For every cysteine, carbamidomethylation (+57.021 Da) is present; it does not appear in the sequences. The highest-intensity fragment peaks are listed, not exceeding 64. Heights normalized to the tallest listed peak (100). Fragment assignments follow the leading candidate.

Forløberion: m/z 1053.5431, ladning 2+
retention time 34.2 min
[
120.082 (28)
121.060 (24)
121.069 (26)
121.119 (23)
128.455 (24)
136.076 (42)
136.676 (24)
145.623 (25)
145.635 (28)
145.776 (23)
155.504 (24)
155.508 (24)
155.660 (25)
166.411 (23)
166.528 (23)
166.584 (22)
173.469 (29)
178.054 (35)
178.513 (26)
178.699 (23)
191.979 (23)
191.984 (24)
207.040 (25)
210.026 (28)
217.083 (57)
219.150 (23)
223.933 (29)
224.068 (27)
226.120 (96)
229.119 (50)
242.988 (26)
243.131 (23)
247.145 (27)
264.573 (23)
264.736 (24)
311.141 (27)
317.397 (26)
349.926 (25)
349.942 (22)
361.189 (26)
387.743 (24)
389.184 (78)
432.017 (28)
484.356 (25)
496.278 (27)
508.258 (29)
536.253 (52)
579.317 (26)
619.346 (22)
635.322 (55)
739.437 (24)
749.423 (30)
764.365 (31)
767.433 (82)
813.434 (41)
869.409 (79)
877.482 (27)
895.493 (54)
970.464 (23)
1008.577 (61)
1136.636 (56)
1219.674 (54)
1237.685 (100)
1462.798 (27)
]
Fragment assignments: 869.409 [y7]; 970.464 [y8 +T]; 496.278 [b5]; 767.433 [b8 +TGI]; 895.493 [b10 +GA]; 1008.577 [b11 +I]; 1136.636 [b12 +Q]; 1237.685 [b13 +T]; 1462.798 [b15 +PQ]; 217.083 [y2-H2O]; 579.317 [b6-H2O]; 749.423 [b8-H2O]; 877.482 [b10-H2O]; 1219.674 [b13-H2O]; 739.437 [a8]; 389.184 [int(PQY)]; 536.253 [int(PQYF)]; 635.322 [int(PQYFV)]; 764.365 [int(PQYFVE)]; 120.082 [imm(F)]; 136.076 [imm(Y)]
Putative IDs:
#1 VGPELTGIGAIQTPQYFVES	90%
Formula: C96H148N22O31
Monoisotopic mass: 2105.0681 Da
Intensity explained: 46%
From protein: Hypothetical (Diheme) protein (KsCSTR_07890, Q1PZE6)
Specificity: one end was not made by the enzyme

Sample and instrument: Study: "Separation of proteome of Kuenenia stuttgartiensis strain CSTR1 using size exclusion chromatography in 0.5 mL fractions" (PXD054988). Sample species: Candidatus Kuenenia stuttgartensis. Sample details: run type: fraction series; strain: CSTR1; material: cell extract; extract: size exclusion fraction F3 (0.5 mL); fraction: F3. Protein cleavage by trypsin. Instrument: Orbitrap Fusion (fragmentation by HCD).